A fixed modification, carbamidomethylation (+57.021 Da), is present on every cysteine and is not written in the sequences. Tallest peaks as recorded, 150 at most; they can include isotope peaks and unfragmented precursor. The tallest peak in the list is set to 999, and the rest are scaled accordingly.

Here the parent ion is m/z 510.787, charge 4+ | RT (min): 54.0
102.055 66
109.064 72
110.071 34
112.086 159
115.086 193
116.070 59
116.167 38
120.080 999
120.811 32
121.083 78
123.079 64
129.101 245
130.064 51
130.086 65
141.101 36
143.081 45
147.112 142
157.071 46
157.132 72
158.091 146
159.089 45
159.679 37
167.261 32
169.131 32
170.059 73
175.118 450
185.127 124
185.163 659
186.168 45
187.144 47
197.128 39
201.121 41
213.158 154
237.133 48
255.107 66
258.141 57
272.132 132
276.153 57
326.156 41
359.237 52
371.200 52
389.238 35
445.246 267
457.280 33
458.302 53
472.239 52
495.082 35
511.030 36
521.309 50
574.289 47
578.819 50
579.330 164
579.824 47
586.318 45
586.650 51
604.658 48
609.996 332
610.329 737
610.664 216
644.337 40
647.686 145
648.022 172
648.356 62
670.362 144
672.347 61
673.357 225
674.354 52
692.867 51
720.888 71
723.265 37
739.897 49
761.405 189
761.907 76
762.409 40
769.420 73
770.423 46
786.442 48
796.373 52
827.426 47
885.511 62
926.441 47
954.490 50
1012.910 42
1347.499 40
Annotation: 175.118 = y1 +R | 445.246 = y4 +GVN | 574.289 = y5 +E | 673.357 = y6 +V | 786.442 = y7 +L | 885.511 = y8 +V | 521.309 = y9++ +R | 578.819 = y10++ +D | 586.318 = y15+++ | 609.996 = y16+++ +A | 647.686 = y17+++ +I | 213.158 = b2 +VI | 158.091 = y1-NH3 | 272.132 = y2-NH3 | 371.200 = y3-NH3 | 769.420 = y7-NH3 | 761.405 = y13-NH3++ | 185.163 = a2 | 115.086 = internal-AA-CO | 143.081 = internal-AA | 157.132 = internal-IA-CO | 185.127 = internal-IA | 102.055 = imm(E) | 112.086 = imm(R-NH3) | 120.080 = imm(F) | 121.083 = imm(F) 13C | 186.168 = a2 13C | 586.650 = y15+++ 13C | 648.022 = y17+++ 13C | 648.356 = y17+++ 13C2 | 761.907 = y13-NH3++ 13C | 762.409 = y13-NH3++ 13C2 | 770.423 = y7-NH3 13C
Best match: VIAAFPREDRVLVEGVNR - secure, 99%
PTMs: none; Theoretical neutral mass: 2039.1276 Da; Share of listed intensity explained: 59%; Backbone bonds with an ion: 11 of 17; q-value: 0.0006; Protein's organism: Streptomyces coelicolor; Neutral mass: 2039.119 Da

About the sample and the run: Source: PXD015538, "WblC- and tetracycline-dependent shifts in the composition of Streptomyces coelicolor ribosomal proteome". The sample comes from Streptomyces coelicolor A3(2). The sample: strain: A3(2); material: 70S ribosome fraction; genotype: wblC deletion mutant; treatment: tetracycline; dose: 0.25 µg/ml; time: 2 h. Protease used: trypsin. Instrument = Q Exactive; fragmentation = HCD.